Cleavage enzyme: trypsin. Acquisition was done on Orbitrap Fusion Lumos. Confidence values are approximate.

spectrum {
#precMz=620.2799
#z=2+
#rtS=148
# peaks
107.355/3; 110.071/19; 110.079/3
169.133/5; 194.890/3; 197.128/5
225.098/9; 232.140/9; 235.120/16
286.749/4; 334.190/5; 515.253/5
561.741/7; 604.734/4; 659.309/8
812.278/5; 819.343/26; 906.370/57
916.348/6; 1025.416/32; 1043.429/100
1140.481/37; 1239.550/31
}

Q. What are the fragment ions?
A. [(1043.429, "y10"), (906.370, "y9"), (1140.481, "y11"), (1025.416, "y10-H2O"), (1239.550, "prec"), (819.343, "y8"), (110.071, "H immonium"), (235.120, "internal PH"), (225.098, "internal HS"), (232.140, "y2"), (659.309, "y7"), (561.741, "y11-H2O^2"), (197.128, "b2"), (169.133, "a2"), (334.190, "b3"), (515.253, "y5")]

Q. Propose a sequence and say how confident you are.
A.
* VPHSC(cam)GSPGEGR (prob. 0.99)

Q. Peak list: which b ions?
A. b2 and b3.

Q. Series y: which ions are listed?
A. y2, y5, y7, y8, y9, y10 and y11.

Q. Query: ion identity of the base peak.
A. At m/z 1043.429 the ion is y10, which denotes the last 10 residues (HSCGSPGEGR), charge 1+.

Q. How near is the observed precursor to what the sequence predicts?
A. The expected m/z is 620.2804, making the error -0.8 ppm.